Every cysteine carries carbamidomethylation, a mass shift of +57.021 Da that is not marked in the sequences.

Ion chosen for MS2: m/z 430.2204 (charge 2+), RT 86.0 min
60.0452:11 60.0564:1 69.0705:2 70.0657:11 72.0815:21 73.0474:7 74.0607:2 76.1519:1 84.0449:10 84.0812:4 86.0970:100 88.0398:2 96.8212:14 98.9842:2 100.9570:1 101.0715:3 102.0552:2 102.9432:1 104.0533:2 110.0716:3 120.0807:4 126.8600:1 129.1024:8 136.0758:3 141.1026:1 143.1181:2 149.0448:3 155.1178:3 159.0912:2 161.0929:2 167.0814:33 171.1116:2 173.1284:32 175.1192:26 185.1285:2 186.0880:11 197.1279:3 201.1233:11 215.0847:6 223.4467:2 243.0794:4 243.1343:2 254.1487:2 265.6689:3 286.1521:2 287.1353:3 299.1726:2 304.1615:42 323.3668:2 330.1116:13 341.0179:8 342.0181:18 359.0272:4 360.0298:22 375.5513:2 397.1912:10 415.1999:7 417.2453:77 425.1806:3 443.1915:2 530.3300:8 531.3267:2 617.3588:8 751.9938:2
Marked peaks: y1 (175.12), y2 (304.16), y3 (417.25), y4 (530.33), y4++ (265.67), y5 (617.36), b2 (243.08), b3 (330.11), b4 (443.19), y2-H2O (286.15), y2-NH3 (287.14), b4-H2O (425.18), a1 (84.04), a2 (215.08), a4 (415.20), int. SL-CO (173.13), int. SL (201.12), int. LE (243.13), S immonium (60.05), L/I immonium (86.10), Q immonium (101.07), E immonium (102.06), M immonium (104.05)
Possible peptides:
#1 (pyro)-QMSLLER, 0.99
Formula: C36H62N10O12S | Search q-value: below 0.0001 | Species: Escherichia coli | Observed mass: 858.426 Da | Stretches of unproven order: Q1-M2

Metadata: Sample: Escherichia coli. Sample details: strain: K-12; material: cell pellet; medium: M9 minimal medium with glucose. The proteins were cleaved with trypsin. Note that the data were acquired on Q Exactive Plus with HCD fragmentation.